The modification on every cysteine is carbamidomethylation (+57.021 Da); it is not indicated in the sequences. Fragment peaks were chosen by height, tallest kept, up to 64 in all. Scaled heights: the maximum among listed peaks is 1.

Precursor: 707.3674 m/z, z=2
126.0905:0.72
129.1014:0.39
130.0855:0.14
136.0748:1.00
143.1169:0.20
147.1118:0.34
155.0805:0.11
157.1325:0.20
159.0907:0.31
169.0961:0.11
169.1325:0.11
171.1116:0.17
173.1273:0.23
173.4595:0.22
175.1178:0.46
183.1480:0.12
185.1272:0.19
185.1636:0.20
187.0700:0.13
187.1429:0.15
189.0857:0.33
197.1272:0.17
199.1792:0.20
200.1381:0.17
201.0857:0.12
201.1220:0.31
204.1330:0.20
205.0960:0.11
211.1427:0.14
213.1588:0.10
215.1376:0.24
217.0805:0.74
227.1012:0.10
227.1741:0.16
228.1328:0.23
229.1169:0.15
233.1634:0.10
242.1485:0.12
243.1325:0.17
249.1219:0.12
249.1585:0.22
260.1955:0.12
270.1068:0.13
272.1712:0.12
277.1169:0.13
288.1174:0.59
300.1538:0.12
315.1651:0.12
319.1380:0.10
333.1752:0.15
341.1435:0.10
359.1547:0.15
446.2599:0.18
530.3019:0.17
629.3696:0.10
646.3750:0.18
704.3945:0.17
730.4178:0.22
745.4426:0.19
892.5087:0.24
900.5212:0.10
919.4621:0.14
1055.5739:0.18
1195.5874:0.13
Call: SEAAYFVSILEGK (confidence 0.99)
PTMs: none; Intensity explained: 40%; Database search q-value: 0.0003; Neutral mass: 1412.720 Da; Residues the ladder does not order: S1-E2, S8-I9
What each peak is: y1-H2O 129.1014, y1-NH3 130.0855, immonium Y 136.0748, y1 147.1118, a2 189.0857, y2 204.1330, b2 217.0805, b3-H2O 270.1068, b3 288.1174, int. LEG 300.1538, y3-H2O 315.1651, y3 333.1752, b4-H2O 341.1435, b4 359.1547, y4 446.2599, y6 646.3750, y7 745.4426, y8 892.5087, y9 1055.5739

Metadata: Experimental condition: organism: mouse gut microbiome with Escherichia coli spike-in; material: feces peptides spiked with E. coli peptides; treatment: 13C-labeled E. coli peptide spike-in; dose: 50 atom% 13C. Digestion protease: trypsin. Instrument and fragmentation method: Orbitrap Fusion, HCD.